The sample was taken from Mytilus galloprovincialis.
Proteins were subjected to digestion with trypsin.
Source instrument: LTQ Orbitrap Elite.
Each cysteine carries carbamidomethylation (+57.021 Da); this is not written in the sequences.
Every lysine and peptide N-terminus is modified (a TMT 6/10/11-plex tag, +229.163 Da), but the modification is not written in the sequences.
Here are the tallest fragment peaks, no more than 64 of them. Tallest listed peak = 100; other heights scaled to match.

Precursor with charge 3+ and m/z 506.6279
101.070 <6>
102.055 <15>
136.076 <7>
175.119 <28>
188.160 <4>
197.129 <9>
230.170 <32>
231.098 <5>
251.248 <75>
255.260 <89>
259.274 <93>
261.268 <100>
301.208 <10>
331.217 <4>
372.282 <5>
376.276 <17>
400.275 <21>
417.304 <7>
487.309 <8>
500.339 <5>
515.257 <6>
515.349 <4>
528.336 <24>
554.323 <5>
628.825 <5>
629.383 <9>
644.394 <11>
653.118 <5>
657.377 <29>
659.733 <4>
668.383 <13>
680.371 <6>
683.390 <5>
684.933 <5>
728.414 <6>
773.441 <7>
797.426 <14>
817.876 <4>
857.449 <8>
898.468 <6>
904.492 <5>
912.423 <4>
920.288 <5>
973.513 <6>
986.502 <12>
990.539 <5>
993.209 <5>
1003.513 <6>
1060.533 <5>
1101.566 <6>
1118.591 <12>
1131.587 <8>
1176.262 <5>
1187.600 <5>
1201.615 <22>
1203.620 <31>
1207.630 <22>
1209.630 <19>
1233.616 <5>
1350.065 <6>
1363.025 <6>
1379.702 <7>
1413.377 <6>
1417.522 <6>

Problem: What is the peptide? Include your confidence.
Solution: AVQEAEEKR (very high)

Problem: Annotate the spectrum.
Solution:
- 175.119: y1
- 331.217: y3^2+
- 990.539: y6
- 1118.591: y7
- 301.208: b1
- 400.275: b2
- 528.336: b3
- 657.377: b4
- 728.414: b5
- 857.449: b6
- 986.502: b7
- 515.349: y2-17
- 644.394: y3-17
- 773.441: y4-17
- 973.513: y6-17
- 1101.566: y7-17
- 372.282: a2
- 500.339: a3
- 629.383: a4
- 101.070: imm. Q
- 102.055: imm. E
- 230.170: intact tag

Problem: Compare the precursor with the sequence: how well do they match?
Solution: Since the calculated m/z is 506.6278, the error works out to +0.2 ppm.

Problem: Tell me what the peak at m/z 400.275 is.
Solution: The signal at m/z 400.275 is annotated b2: the first 2 residues (AV), charge 1+.